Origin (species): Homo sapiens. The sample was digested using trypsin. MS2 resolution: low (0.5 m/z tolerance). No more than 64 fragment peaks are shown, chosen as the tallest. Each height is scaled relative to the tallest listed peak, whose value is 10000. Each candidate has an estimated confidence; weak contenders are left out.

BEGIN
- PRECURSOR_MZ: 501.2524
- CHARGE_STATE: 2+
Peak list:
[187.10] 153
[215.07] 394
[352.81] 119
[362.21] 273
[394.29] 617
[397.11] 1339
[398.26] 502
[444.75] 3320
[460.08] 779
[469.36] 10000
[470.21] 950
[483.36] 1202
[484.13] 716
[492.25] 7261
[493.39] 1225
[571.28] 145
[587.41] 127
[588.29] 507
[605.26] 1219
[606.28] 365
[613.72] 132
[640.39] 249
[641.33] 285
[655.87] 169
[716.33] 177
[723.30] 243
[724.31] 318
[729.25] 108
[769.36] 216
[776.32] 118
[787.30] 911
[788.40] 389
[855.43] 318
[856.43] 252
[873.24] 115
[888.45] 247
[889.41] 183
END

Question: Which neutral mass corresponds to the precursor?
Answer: 1000.490 Da, obtained as 2 × (m/z − 1.00728).

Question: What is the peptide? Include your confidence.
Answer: ITM[+15.9949]KDYSK
Match confidence: very high

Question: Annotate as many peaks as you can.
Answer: {"precursor-18^2+": 492.25, "y7^2+": 444.75, "y3": 397.11, "b5": 605.26, "y6": 787.30, "y6^2+": 394.29, "b5-17": 588.29, "y3 13C": 398.26, "b2": 215.07, "y6 13C": 788.40, "b5 13C": 606.28, "b7": 855.43, "b3": 362.21, "y5": 640.39, "y7": 888.45, "y6-18": 769.36, "a2": 187.10}

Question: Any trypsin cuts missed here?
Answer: missed=1; after K4.

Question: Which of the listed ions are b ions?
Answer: b2, b3, b5 and b7.